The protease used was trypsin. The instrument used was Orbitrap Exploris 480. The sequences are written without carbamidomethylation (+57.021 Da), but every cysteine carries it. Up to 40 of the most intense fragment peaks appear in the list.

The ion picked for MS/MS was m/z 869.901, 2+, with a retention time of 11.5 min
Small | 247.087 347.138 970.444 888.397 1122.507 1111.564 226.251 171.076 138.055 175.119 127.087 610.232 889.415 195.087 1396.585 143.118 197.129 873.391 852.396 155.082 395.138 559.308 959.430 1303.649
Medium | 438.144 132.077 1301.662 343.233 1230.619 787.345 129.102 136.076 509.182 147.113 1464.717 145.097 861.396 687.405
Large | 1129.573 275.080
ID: NCYATPTEDKTDPVK (confidence 0.99)
Intensity explained: 70% | Measured neutral mass: 1737.787 Da | Order not shown by the fragments: N1-C2, P6-D9, T11-D12, P13-V14
Peaks accounted for: y1+ (147.113) | y3+ (343.233) | y5+ (559.308) | y6+ (687.405) | y10+ (1129.573) | y11+ (1230.619) | y12+ (1301.662) | y13+ (1464.717) | b2+ (275.080) | b3+ (438.144) | b4+ (509.182) | b5+ (610.232) | b12+ (1396.585) | y1-H2O+ (129.102) | y10-H2O+ (1111.564) | a2+ (247.087) | p-NH3++ (861.396) | int(PV) (197.129) | int(CYA) (395.138) | imm Y (136.076)